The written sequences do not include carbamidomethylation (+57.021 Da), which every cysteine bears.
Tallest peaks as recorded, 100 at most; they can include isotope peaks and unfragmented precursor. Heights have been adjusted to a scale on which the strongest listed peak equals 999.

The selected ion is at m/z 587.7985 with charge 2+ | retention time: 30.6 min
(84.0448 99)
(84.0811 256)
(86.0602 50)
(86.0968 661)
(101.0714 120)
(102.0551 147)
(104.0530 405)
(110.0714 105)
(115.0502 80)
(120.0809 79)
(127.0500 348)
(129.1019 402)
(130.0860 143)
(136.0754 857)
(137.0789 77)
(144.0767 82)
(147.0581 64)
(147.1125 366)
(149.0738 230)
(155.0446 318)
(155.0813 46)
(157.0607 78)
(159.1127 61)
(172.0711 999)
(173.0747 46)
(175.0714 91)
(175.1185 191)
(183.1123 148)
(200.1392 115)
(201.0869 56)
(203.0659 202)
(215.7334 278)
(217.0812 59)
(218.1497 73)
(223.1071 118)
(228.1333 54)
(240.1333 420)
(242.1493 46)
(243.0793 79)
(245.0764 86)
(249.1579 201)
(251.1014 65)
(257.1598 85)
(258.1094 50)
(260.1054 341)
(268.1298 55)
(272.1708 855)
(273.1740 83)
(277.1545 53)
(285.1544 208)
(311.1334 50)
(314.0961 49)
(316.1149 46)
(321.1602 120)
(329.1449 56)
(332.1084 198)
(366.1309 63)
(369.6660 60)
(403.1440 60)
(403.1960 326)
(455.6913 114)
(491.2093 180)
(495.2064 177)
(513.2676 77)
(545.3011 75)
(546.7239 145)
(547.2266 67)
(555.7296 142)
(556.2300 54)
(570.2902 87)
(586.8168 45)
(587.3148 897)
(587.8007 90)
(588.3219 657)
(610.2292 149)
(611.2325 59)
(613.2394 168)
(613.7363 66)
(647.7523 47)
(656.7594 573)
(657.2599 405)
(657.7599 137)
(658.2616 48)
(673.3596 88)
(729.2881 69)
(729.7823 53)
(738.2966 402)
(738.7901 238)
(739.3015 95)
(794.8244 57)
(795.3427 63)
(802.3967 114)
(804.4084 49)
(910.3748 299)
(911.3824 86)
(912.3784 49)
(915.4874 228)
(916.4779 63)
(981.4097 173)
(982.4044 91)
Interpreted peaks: 84.0448: imm E-H2O; 84.0811: imm K-NH3; 86.0968: imm L/I; 101.0714: imm Q; 102.0551: imm E; 104.0530: imm M; 129.1019: y1-H2O; 130.0860: y1-NH3; 147.1125: y1; 200.1392: y2-H2O; 218.1497: y2; 243.0793: b2-NH3; 260.1054: b2; 513.2676: y9-H2O 2+; 545.3011: y5; 673.3596: y6; 802.3967: y7; 915.4874: y8
Candidate peptides:
1. MQLEQAQQAK	85%
Molecular formula: C48H83N15O17S
Calculated mass: 1173.5812 Da
Precursor error: +1.1 ppm
Measured neutral mass: 1173.582 Da

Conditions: Cleaved with trypsin. The mass spectrometer used was Q Exactive HF-X, with HCD as the fragmentation method.